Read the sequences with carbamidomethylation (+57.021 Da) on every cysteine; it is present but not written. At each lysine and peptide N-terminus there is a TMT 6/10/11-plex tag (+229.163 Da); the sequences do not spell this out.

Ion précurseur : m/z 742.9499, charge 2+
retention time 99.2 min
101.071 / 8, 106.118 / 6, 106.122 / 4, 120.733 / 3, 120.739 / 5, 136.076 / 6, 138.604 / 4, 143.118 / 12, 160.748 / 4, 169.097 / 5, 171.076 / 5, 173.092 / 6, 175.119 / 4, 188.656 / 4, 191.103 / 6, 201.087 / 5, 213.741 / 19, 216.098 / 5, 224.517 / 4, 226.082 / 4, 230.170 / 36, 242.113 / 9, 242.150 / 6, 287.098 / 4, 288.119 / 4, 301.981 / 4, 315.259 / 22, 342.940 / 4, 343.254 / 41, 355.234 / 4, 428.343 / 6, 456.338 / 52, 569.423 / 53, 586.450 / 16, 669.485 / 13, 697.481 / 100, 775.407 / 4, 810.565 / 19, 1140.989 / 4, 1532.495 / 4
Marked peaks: 101.071 (Imm-Q); 173.092 (y2-H2O+); 191.103 (y2+); 216.098 (internal-NT); 230.170 (intact tag); 242.150 (internal-LQ); 287.098 (internal-DGN); 288.119 (y3-NH3+); 315.259 (a1+); 343.254 (b1+); 355.234 (internal-ILQ); 428.343 (a2+); 456.338 (b2+); 569.423 (b3+); 669.485 (a4+); 697.481 (b4+); 810.565 (b5+)
Ranked matches: {"IILQIVVDGNTA": "99%"}
Modified residues: only the fixed ones
Precursor mass error: +2.7 ppm
Intensity explained: 73%
Backbone bonds with an ion: 6 of 11
Order not shown by the fragments: V6-N10, T11-A12

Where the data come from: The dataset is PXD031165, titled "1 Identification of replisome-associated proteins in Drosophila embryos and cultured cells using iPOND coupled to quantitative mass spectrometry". Source species: Drosophila melanogaster. Cleaved with trypsin. The technique used to fragment the peptides was HCD.